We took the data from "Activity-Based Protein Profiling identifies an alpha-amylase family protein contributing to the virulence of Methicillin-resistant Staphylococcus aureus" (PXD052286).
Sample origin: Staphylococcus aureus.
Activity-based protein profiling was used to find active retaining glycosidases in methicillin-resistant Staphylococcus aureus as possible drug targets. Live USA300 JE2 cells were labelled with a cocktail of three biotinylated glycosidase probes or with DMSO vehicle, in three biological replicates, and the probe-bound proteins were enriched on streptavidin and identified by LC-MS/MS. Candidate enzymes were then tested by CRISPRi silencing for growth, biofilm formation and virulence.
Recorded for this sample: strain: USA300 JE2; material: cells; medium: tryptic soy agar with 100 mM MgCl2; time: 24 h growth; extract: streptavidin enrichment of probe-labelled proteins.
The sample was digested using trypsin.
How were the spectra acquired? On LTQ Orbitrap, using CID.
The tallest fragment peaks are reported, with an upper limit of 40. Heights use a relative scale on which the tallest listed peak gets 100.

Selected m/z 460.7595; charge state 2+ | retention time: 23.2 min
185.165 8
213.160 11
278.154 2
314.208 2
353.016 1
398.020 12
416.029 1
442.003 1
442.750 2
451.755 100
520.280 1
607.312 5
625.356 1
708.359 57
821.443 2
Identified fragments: 278.154 [y2 +MK]; 520.280 [y4 +IE]; 607.312 [y5 +S]; 708.359 [y6 +T]; 821.443 [y7 +L]; 213.160 [b2 +VL]; 314.208 [b3 +T]; 625.356 [b6-H2O]; 185.165 [a2]; 451.755 [prec-H2O(2+)]
Best candidate: VLTSIEMK
Match confidence: very strong, 99%
Chemical formula: C40H73N9O13S; Calculated mass: 919.5049 Da; Backbone bonds with an ion: 5 of 7; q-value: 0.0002; Taxon: Staphylococcus aureus; Stretches of unproven order: I5-E6, M7-K8